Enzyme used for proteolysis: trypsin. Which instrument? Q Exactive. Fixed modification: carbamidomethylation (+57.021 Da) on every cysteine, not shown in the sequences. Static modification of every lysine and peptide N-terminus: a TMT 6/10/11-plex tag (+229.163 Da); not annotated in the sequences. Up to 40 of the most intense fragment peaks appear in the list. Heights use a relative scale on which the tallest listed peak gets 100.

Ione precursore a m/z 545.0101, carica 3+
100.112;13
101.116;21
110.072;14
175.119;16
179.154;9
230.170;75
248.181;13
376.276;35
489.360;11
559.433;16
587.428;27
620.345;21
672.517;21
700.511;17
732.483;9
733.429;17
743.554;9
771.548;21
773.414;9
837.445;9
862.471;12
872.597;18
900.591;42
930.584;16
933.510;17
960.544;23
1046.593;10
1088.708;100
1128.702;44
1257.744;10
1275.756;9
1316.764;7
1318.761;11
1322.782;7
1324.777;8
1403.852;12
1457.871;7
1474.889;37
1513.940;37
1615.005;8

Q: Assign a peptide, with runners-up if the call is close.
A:
1) KIAELDEK (prob. 99%)

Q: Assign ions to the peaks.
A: cleaved tag at 230.170 | b6 at 1128.702 | b4 at 900.591 | y1 at 376.276 | b1 at 587.428 | a2 at 672.517 | b3 at 771.548 | y3 at 620.345 | a4 at 872.597 | y6 at 933.510 | y4 at 733.429 | b2 at 700.511 | a1 at 559.433 | y5 at 862.471 | b7 at 1257.744 | y7 at 1046.593 | a3 at 743.554

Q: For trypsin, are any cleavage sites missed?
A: 1 missed: after K1.

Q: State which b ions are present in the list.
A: b1, b2, b3, b4, b6 and b7.

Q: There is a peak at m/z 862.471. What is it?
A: Ion y5 is the peak at m/z 862.471: the last 5 residues (ELDEK), charge 1+.

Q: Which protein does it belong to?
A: Lipoprotein (E1948_05250, A0AAE8TK88), residues 50 to 57; it is shared, with other genes numbering 9.